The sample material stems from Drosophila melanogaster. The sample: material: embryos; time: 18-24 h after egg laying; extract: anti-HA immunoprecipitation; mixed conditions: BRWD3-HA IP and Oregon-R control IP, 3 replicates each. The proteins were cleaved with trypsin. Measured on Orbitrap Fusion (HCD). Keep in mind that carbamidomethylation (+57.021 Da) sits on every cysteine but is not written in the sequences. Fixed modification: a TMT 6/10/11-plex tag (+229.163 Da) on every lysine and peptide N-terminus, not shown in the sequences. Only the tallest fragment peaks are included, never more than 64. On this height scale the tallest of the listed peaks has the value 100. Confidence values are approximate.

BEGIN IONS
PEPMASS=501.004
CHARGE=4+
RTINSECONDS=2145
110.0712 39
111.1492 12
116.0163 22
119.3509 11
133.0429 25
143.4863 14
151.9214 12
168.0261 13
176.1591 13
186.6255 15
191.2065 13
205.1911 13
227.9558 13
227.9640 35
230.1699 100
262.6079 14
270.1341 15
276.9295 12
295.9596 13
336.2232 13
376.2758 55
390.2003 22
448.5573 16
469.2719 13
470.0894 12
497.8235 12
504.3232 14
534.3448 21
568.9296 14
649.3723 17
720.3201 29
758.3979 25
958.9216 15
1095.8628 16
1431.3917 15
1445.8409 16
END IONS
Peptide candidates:
  CTNDCDKDGTK	0.99
Monoisotopic mass: 1999.9912 Da; Share of listed intensity explained: 37%; Bonds covered: 5 of 10; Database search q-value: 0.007; Source protein: Dumpy, isoform Q (dpy, M9PB30); Protein positions: 93-103; Protein's organism: Drosophila melanogaster
Peak annotations: 230.1699 cleaved tag | 376.2758 y1 | 720.3201 b4 | 133.0429 Imm-C(cam) | 390.2003 b1 | 534.3448 y3 | 649.3723 y4